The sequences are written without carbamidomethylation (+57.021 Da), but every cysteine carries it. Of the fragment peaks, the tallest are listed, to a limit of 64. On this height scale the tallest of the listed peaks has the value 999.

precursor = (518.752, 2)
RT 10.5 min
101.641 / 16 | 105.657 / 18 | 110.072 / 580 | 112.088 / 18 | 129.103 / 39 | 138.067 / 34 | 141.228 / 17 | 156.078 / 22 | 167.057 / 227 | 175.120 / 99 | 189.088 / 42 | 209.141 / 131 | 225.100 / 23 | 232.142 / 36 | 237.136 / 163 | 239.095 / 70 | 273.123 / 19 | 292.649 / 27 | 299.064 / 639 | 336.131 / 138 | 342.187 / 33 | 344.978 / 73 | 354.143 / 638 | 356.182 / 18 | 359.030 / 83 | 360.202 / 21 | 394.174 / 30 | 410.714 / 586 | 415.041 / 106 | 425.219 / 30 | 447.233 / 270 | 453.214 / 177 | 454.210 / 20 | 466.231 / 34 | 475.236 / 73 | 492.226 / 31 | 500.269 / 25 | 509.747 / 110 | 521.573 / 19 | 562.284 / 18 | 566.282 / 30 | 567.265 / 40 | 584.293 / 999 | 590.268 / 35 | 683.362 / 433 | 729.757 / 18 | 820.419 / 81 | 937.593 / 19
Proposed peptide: SEHVHSQGR
Probability correct: 99%
PTMs: none
Formula: C41H65N17O15
Calculated monoisotopic mass: 1035.4846 Da
Explained intensity: 76%
Cleavages seen: 8 of 8
Source protein: ER membrane protein complex subunit 1 (EMC1, Q8N766)
Location: 716-724
Protein's organism: Homo sapiens
Precursor neutral mass: 1035.489 Da
Fragment matches: {"584.293": "y5", "354.143": "b3", "410.714": "y7++", "110.072": "imm. H", "683.362": "y6", "447.233": "y4", "453.214": "b4", "237.136": "int. HV", "336.131": "b3-H2O", "209.141": "int. HV-CO", "509.747": "p-H2O++", "175.120": "y1", "820.419": "y7", "475.236": "y8++", "189.088": "a2", "567.265": "y5-NH3", "232.142": "y2", "590.268": "b5", "466.231": "y8-H2O++", "342.187": "y6++", "394.174": "b7-H2O++", "425.219": "a4", "566.282": "y5-H2O", "292.649": "y5++", "225.100": "int. HS", "360.202": "y3", "273.123": "int. SQG", "112.088": "imm. R-NH3"}

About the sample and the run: Taxonomy: Homo sapiens. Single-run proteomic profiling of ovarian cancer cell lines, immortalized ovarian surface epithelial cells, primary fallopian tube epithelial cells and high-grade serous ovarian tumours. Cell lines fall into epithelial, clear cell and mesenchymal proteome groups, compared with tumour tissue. Recorded for this sample: material: cell line; strain: TYKNU. Peptides were fragmented with HCD.